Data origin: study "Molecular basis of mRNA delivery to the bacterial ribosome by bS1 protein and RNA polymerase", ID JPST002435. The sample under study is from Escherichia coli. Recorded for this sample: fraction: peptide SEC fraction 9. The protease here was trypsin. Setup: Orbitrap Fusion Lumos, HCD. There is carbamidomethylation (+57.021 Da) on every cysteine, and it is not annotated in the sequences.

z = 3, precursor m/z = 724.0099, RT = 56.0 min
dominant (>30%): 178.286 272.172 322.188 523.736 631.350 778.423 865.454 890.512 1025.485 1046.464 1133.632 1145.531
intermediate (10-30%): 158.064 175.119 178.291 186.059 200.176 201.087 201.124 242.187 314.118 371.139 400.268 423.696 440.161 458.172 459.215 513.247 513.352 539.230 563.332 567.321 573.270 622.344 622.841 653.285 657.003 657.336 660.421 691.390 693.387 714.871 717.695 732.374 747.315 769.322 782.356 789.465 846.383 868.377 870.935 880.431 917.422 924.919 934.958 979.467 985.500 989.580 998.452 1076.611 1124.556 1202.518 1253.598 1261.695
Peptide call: LYHDAM[+15.9949]VAEVCSSQQIFR
Conf.: 99%
Modified residues: oxidation on M6
Elemental formula: C93H144N26O30S2
Theoretical neutral mass: 2168.9983 Da
Mass error: +4.4 ppm
Matched intensity: 42%
Bonds covered: 12 of 17
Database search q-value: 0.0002
Ion assignments: [(175.119, "y_1"), (201.087, "int AE"), (322.188, "y_2"), (423.696, "b_7^2+"), (459.215, "b_8^2+"), (513.247, "y_8^2+"), (523.736, "b_9^2+"), (563.332, "y_4"), (573.270, "b_10^2+"), (653.285, "b_11^2+"), (691.390, "y_5"), (747.315, "b_6"), (778.423, "y_6"), (846.383, "b_7"), (865.454, "y_7"), (868.377, "b_15^2+"), (917.422, "b_8"), (924.919, "b_16^2+"), (998.452, "b_17^2+"), (1025.485, "y_8"), (1046.464, "b_9"), (1124.556, "y_9"), (1145.531, "b_10"), (1253.598, "y_10")]